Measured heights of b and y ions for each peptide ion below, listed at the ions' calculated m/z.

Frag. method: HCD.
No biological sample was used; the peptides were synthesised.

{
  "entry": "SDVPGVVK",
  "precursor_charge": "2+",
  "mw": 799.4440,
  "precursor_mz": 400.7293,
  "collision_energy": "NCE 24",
  "data": [[147.113,2,"y1"],[203.066,25,"b2"],[246.181,6,"y2"],[250.166,9,"y5(2+)"],[299.700,4,"y6(2+)"],[302.135,6,"b3"],[345.250,1,"y3"],[402.271,6,"y4"],[499.324,100,"y5"],[555.277,1,"b6"],[598.392,30,"y6"],[654.346,1,"b7"],[713.419,7,"y7"]]
}

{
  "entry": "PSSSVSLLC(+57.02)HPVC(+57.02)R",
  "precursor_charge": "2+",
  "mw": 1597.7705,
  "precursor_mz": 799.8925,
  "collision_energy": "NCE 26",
  "data": [[175.119,13,"y1"],[185.092,8,"b2"],[272.124,6,"b3"],[335.150,13,"y2"],[359.156,12,"b4"],[458.225,14,"b5"],[531.271,98,"y4"],[545.257,8,"b6"],[571.284,8,"y9(2+)"],[658.341,11,"b7"],[664.334,13,"y11(2+)"],[668.330,39,"y5"],[707.850,36,"y12(2+)"],[751.366,33,"y13(2+)"],[771.425,9,"b8"],[828.360,66,"y6"],[931.455,11,"b9"],[941.444,59,"y7"],[1054.528,31,"y8"],[1068.514,37,"b10"],[1141.561,100,"y9"],[1240.629,13,"y10"],[1264.635,7,"b12"],[1327.661,8,"y11"],[1424.666,8,"b13"],[1501.725,6,"y13"]]
}

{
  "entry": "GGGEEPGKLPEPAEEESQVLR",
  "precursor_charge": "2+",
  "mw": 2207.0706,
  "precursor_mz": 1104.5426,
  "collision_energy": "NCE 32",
  "data": [[115.050,1,"b2"],[172.072,1,"b3"],[175.119,7,"y1"],[288.203,2,"y2"],[301.114,5,"b4"],[387.271,2,"y3"],[430.157,5,"b5"],[515.330,1,"y4"],[527.210,3,"b6"],[579.293,2,"y10(2+)"],[584.231,5,"b7"],[602.362,8,"y5"],[692.341,2,"y12(2+)"],[712.326,10,"b8"],[731.405,5,"y6"],[748.883,2,"y13(2+)"],[812.931,2,"y14(2+)"],[825.410,47,"b9"],[841.441,1,"y15(2+)"],[860.447,6,"y7"],[889.968,30,"y16(2+)"],[922.463,1,"b10"],[954.489,2,"y17(2+)"],[989.490,3,"y8"],[1019.010,1,"y18(2+)"],[1047.521,1,"y19(2+)"],[1051.505,7,"b11"],[1060.527,2,"y9"],[1076.032,1,"y20(2+)"],[1157.580,33,"y10"],[1219.595,1,"b13"],[1286.622,4,"y11"],[1348.638,1,"b14"],[1383.675,100,"y12"],[1477.681,1,"b15"],[1496.759,26,"y13"],[1606.723,1,"b16"],[1624.854,1,"y14"],[1681.875,2,"y15"],[1693.755,1,"b17"],[1778.928,5,"y16"]]
}

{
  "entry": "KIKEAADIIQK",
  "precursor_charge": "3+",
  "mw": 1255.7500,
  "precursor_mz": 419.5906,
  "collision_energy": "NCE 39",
  "data": [[147.113,69,"y1"],[242.186,37,"b2"],[251.173,27,"y4(2+)"],[275.171,87,"y2"],[285.684,4,"b5(2+)"],[370.281,16,"b3"],[378.716,24,"b7(2+)"],[388.255,100,"y3"],[499.324,10,"b4"],[501.340,38,"y4"],[508.293,8,"y9(2+)"],[570.361,19,"b5"],[616.366,45,"y5"],[641.398,14,"b6"],[687.404,17,"y6"],[756.425,67,"b7"],[758.441,12,"y7"],[869.509,33,"b8"],[887.483,13,"y8"]]
}

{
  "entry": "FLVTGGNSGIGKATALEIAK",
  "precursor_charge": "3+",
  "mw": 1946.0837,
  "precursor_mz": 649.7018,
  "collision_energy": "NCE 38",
  "data": [[147.113,30,"y1"],[218.150,49,"y2"],[261.160,100,"b2"],[331.234,21,"y3"],[360.228,5,"b3"],[460.277,13,"y4"],[461.276,5,"b4"],[501.303,2,"y10(2+)"],[557.845,1,"y11(2+)"],[573.361,8,"y5"],[586.356,3,"y12(2+)"],[629.872,5,"y13(2+)"],[644.398,7,"y6"],[686.893,3,"y14(2+)"],[715.404,4,"y15(2+)"],[743.915,10,"y16(2+)"],[744.414,8,"b16(2+)"],[745.445,9,"y7"],[794.439,16,"y17(2+)"],[816.483,16,"y8"],[843.973,7,"y18(2+)"],[944.578,5,"y9"],[1001.599,23,"y10"],[1114.683,4,"y11"],[1171.704,6,"y12"],[1258.737,5,"y13"]]
}

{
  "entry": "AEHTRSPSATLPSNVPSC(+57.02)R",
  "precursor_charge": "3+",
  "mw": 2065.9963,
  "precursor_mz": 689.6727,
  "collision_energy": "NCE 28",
  "data": [[175.119,3,"y1"],[338.146,3,"b3"],[433.709,4,"b8(2+)"],[458.719,37,"y8(2+)"],[469.228,9,"b9(2+)"],[515.261,4,"y9(2+)"],[519.234,38,"y4"],[519.752,37,"b10(2+)"],[576.294,17,"b11(2+)"],[618.303,6,"y5"],[725.358,2,"b14(2+)"],[732.346,6,"y6"],[774.892,7,"b15(2+)"],[819.378,12,"y7"],[916.431,100,"y8"],[937.449,5,"b9"],[1029.515,3,"y9"],[1038.496,15,"b10"],[1151.580,29,"b11"]]
}